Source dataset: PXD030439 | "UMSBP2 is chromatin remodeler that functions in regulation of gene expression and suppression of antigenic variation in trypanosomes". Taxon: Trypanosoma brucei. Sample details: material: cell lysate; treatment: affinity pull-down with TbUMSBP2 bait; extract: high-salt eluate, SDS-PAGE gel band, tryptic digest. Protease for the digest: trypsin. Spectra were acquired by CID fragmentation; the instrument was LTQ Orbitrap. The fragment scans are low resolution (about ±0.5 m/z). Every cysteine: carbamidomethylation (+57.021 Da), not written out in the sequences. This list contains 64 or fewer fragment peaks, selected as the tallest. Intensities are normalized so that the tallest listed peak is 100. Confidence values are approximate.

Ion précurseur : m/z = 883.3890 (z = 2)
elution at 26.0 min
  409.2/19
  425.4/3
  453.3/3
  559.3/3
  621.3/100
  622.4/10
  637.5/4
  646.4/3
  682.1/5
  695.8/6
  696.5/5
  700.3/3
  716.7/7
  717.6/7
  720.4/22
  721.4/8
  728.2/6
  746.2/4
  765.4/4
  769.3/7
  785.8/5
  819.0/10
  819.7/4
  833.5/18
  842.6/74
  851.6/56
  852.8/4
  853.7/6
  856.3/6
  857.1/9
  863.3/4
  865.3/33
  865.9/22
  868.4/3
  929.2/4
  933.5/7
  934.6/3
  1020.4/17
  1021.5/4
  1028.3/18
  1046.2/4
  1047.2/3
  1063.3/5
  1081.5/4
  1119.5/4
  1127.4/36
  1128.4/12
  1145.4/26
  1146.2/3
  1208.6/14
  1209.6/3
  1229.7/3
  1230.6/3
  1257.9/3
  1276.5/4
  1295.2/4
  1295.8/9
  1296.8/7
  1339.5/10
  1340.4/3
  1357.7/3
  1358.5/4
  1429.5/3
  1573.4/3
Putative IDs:
#1 EGM[+15.9949]HSGMSGGVVPDSFR [secure, 99%]
Error: +4.2 ppm
Matched intensity: 53%
Bond coverage: 8 of 16
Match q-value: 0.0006
Protein: Cytosolic nonspecific dipeptidase, putative (Tb10.389.1480, Q389B7)
Precursor neutral mass: 1764.763 Da
Residues the ladder does not order: G2-H4, G6-M7, G9-V11, P13-D14, S15-R17
What each peak is:
  409.2/19 <y3>
  425.4/3 <n/a>
  453.3/3 <b4-H2O>
  559.3/3 <n/a>
  621.3/100 <y5>
  622.4/10 <y5 13C>
  637.5/4 <n/a>
  646.4/3 <n/a>
  682.1/5 <n/a>
  695.8/6 <n/a>
  696.5/5 <n/a>
  700.3/3 <n/a>
  716.7/7 <n/a>
  717.6/7 <n/a>
  720.4/22 <y6>
  721.4/8 <y6 13C>
  728.2/6 <b7-H2O>
  746.2/4 <b7>
  765.4/4 <n/a>
  769.3/7 <n/a>
  785.8/5 <n/a>
  819.0/10 <y16^2+>
  819.7/4 <n/a>
  833.5/18 <b8>
  842.6/74 <n/a>
  851.6/56 <n/a>
  852.8/4 <n/a>
  853.7/6 <n/a>
  856.3/6 <n/a>
  857.1/9 <n/a>
  863.3/4 <n/a>
  865.3/33 <n/a>
  865.9/22 <n/a>
  868.4/3 <n/a>
  929.2/4 <n/a>
  933.5/7 <y9>
  934.6/3 <y9 13C>
  1020.4/17 <y10>
  1021.5/4 <y10 13C>
  1028.3/18 <b11-H2O>
  1046.2/4 <n/a>
  1047.2/3 <n/a>
  1063.3/5 <n/a>
  1081.5/4 <n/a>
  1119.5/4 <n/a>
  1127.4/36 <b12-H2O>
  1128.4/12 <b12-H2O 13C>
  1145.4/26 <b12>
  1146.2/3 <n/a>
  1208.6/14 <y12>
  1209.6/3 <y12 13C>
  1229.7/3 <n/a>
  1230.6/3 <n/a>
  1257.9/3 <n/a>
  1276.5/4 <n/a>
  1295.2/4 <n/a>
  1295.8/9 <y13>
  1296.8/7 <y13 13C>
  1339.5/10 <b14-H2O>
  1340.4/3 <b14-H2O 13C>
  1357.7/3 <b14>
  1358.5/4 <n/a>
  1429.5/3 <n/a>
  1573.4/3 <n/a>